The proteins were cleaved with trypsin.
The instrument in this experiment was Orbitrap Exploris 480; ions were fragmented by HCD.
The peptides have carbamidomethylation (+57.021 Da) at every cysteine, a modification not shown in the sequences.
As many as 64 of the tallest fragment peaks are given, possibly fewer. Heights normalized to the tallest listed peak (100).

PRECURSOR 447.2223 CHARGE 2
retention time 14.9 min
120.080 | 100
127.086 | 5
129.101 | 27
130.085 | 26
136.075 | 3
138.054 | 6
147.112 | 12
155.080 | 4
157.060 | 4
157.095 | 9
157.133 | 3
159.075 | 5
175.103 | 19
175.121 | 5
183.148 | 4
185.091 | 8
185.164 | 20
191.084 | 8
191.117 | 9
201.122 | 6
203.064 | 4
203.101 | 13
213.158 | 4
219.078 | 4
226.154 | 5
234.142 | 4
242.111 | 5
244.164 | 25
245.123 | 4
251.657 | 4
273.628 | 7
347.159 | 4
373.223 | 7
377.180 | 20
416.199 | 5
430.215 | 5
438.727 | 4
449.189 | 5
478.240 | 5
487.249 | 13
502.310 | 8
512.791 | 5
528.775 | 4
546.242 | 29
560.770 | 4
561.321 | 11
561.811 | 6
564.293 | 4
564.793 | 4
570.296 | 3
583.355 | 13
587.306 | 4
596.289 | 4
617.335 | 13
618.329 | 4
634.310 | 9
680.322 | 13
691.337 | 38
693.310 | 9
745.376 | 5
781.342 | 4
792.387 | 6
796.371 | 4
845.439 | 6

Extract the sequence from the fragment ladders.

Charge 2+ and m/z 447.2223 put the neutral mass of the precursor at 892.430 Da.

We read the y series from the C-terminus, starting from water plus a proton (19.018):
y1 147.112: +128.094 = K
y2 244.164: +97.052 = P
y ion 487.249: +243.085 = maybe D + Q, or E + N, or G + W; order not shown
y ion 634.310: +147.061 = F
y ion 691.337: +57.027 = G
y ion 792.387: +101.050 = T
Delta (MH+ - last y): 101.05 = T

The steps fix TTGF<243.085>PK, where a mass stands for residues that they leave open.

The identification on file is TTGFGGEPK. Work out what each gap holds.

The gap of 243.085 is GGE, calculated 243.086.
Peptide mass: 892.429 Da (calculated).

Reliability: 99%
Identified fragments: 120.08 -> imm. F | 691.34 -> y7 | 129.10 -> y1-H2O | 130.09 -> y1-NH3 | 244.16 -> y2 | 487.25 -> y5 | 203.10 -> b2 | 147.11 -> y1 | 634.31 -> y6 | 185.09 -> b2-H2O | 792.39 -> y8 | 242.11 -> b3-H2O | 226.15 -> y2-H2O